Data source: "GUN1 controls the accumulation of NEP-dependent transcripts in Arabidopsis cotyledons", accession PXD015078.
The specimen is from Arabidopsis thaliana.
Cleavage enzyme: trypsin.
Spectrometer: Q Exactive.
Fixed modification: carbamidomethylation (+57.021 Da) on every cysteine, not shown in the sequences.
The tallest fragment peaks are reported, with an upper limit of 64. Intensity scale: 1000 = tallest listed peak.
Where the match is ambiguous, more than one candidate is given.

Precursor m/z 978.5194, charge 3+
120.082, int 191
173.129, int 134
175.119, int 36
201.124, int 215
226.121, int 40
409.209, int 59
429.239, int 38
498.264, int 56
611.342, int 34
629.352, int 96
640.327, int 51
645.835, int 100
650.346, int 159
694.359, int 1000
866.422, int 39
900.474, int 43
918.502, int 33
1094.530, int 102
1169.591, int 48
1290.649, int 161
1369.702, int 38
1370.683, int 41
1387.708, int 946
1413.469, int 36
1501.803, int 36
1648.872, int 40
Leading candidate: TVLDSLPSSISSVFLPPVDLTDLSSSTR (confidence 90%)
Chemical formula: C129H213N31O46
Monoisotopic mass: 2932.5281 Da
Mass error: +2.8 ppm
Matched intensity: 94%
Bond coverage: 10 of 27
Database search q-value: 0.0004
Neutral mass: 2932.536 Da
Order not fixed by the main ion series: T1-V2, L3-D4, S5-L6, P7-S9, I10-L15, P17-V18, D19-L20, T21-D22, L23-T27
Matched peaks:
* 175.12 = y1+
* 650.35 = y6+
* 866.42 = y8+
* 1094.53 = y10+
* 1290.65 = y12+
* 645.84 = y12++
* 1387.71 = y13+
* 694.36 = y13++
* 201.12 = b2+
* 429.24 = b4+
* 629.35 = b6+
* 900.47 = b9+
* 1369.70 = y13-H2O+
* 1370.68 = y13-NH3+
* 498.26 = b5-H2O+
* 611.34 = b6-H2O+
* 1169.59 = b12-H2O+
* 173.13 = a2+
* 409.21 = int(PPVD)
* 120.08 = immonium F